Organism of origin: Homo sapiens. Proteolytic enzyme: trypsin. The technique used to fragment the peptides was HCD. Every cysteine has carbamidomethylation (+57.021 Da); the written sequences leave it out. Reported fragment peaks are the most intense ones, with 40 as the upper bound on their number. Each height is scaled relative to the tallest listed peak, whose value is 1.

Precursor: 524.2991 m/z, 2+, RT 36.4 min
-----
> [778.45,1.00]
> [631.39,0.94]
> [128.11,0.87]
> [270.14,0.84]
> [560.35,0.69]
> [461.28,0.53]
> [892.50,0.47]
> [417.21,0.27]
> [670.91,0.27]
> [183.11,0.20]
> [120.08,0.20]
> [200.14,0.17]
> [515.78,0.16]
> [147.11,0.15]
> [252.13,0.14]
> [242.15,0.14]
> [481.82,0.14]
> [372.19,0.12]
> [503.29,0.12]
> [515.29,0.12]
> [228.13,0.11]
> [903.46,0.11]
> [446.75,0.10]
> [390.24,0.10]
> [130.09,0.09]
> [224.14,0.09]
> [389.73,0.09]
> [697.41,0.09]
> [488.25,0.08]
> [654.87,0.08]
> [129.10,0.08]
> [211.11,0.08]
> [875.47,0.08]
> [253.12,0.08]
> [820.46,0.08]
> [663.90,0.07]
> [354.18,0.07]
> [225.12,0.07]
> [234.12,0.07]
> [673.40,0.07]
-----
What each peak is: 147.11 [y1 +K] | 390.24 [y3 +SR] | 461.28 [y4 +A] | 560.35 [y5 +V] | 631.39 [y6 +A] | 778.45 [y7 +F] | 389.73 [y7++] | 892.50 [y8 +N] | 446.75 [y8++] | 270.14 [b2 +(ac)-LN] | 417.21 [b3 +F] | 488.25 [b4 +A] | 129.10 [y1-H2O] | 130.09 [y1-NH3] | 875.47 [y8-NH3] | 252.13 [b2-H2O] | 253.12 [b2-NH3] | 128.11 [a1] | 242.15 [a2] | 515.29 [precursor-H2O++] | 515.78 [precursor-NH3++] | 120.08 [imm(F)]
Peptide: (ac)-LNFAVASRK (prob. 99%)
Elemental formula: C47H78N14O13
Monoisotopic mass: 1046.5873 Da
Precursor error: -3.5 ppm
Protein match: Protein disulfide-isomerase A3 (PDIA3, P30101)
Location: 297-305
Species: Homo sapiens
Measured neutral mass: 1046.584 Da
Stretches of unproven order: S7-R8